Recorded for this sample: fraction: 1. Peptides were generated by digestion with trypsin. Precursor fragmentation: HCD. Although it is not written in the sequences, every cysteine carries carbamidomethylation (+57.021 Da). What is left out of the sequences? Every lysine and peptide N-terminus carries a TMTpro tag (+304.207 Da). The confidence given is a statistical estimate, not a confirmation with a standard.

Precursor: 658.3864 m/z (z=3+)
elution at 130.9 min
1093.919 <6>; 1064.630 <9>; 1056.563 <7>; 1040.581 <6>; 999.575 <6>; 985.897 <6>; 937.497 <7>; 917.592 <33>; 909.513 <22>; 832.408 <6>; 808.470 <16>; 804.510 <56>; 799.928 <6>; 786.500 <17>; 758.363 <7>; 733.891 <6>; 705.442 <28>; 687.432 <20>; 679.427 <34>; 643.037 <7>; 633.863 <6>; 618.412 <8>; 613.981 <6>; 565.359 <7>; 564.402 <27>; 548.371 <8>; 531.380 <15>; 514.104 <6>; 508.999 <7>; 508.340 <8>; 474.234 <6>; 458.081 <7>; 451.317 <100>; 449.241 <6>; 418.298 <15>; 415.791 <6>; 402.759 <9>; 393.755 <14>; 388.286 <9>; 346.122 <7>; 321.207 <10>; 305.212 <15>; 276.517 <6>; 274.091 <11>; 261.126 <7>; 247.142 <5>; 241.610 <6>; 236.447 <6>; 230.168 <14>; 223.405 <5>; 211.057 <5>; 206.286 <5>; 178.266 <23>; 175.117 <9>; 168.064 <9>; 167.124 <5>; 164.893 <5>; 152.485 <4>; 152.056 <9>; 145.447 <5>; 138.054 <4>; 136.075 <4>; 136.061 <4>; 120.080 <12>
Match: IISSVIM[Oxidation]TEDIK
Certainty: firm, 99%
Molecular formula: C75[13C]14H155N15[15N]4O27S; Monoisotopic mass: 1972.1412 Da; Precursor mass error: -1.9 ppm; Share of listed intensity explained: 56%; Bond coverage: 11 of 11; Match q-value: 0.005
Marked peaks: 261.126: int IM[Oxidation]; 305.212: tag ion; 346.122: int TED; 418.298: b1; 451.317: y1; 531.380: b2; 564.402: y2; 618.412: b3; 679.427: y3; 687.432: b4-H2O; 705.442: b4; 786.500: b5-H2O; 804.510: b5; 808.470: y4; 909.513: y5; 917.592: b6; 1064.630: b7